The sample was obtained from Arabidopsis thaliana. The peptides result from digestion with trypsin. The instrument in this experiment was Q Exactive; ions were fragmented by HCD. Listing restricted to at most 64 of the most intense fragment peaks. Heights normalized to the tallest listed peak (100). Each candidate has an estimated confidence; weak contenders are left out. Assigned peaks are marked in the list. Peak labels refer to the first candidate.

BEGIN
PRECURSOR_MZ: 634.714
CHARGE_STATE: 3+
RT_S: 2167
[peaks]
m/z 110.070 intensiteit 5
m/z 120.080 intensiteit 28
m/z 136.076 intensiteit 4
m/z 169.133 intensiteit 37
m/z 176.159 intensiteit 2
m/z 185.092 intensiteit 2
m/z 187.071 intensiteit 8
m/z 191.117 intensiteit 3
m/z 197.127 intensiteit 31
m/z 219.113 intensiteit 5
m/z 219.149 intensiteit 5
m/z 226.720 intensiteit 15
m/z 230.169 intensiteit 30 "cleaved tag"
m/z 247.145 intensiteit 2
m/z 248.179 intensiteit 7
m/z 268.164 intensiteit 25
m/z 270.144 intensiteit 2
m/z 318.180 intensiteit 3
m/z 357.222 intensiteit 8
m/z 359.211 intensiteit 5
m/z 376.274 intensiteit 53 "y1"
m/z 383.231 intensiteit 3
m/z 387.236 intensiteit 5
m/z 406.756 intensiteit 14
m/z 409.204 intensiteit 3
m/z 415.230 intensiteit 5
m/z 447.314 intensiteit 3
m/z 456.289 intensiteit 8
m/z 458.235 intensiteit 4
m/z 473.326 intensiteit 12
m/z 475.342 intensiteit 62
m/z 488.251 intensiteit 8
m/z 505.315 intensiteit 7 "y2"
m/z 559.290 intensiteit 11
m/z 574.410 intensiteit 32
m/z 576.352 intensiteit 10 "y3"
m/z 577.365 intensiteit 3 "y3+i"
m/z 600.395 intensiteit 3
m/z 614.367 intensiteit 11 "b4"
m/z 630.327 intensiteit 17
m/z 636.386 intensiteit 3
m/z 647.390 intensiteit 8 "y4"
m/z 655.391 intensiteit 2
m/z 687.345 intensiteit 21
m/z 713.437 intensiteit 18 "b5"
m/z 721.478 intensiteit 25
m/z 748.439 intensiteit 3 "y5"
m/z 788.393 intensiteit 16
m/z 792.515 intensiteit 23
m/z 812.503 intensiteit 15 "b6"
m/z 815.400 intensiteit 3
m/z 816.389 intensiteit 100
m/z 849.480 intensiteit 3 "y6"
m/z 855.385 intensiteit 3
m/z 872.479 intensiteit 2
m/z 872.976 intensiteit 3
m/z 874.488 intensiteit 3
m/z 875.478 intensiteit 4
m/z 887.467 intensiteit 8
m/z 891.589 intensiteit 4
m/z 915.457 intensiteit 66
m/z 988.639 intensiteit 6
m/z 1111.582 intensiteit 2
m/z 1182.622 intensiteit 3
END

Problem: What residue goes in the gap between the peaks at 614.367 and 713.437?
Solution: Between the peaks lies a gap of 99.070, matching valine (V), for which the residue mass is 99.068.

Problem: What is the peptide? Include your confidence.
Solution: (+229.16)-SPSLVVVAATTAAEK(+229.16)
Confidence: very high

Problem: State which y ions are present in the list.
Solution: y1, y2, y3, y4, y5 and y6.

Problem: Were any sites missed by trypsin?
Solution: It has none.

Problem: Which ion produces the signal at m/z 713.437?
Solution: The ion at m/z 713.437 is b5, corresponding to the first 5 residues (SPSLV), charge 1+.